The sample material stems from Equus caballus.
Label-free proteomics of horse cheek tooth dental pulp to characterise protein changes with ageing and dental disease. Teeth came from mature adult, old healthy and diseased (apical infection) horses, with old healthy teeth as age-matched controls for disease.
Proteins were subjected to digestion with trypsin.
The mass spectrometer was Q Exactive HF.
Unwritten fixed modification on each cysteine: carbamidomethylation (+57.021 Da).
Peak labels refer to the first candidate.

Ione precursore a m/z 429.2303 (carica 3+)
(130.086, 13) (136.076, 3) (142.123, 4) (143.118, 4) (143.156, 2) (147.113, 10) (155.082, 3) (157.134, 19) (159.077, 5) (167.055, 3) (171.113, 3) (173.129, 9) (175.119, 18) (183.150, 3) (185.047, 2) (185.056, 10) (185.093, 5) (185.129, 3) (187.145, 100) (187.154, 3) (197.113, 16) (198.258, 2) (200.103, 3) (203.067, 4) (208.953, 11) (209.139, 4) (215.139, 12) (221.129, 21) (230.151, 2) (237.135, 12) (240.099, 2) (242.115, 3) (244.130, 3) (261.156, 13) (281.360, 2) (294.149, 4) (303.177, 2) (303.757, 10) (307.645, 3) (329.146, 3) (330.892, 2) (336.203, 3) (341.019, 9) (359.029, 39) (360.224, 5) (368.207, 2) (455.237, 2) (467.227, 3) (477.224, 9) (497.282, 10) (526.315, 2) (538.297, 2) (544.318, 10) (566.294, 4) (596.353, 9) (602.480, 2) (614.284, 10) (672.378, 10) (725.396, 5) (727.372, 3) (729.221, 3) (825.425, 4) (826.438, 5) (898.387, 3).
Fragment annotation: y1 +K (147.11), y2 +N (261.16), y3 +V (360.22), y4 +H (497.28), y5 +V (596.35), y6 +E (725.40), y7 +T (826.44), b2 +TL (215.14), y1-NH3 (130.09), y2-NH3 (244.13), y8-H2O++ (455.24), a2 (187.15), internal-VHV (336.20), internal-TEVH (467.23)
Possible peptides:
  TLSGTTEVHVNK - firm, 99%
Mods: none; Calculated monoisotopic mass: 1284.6674 Da; Bonds covered: 8 of 11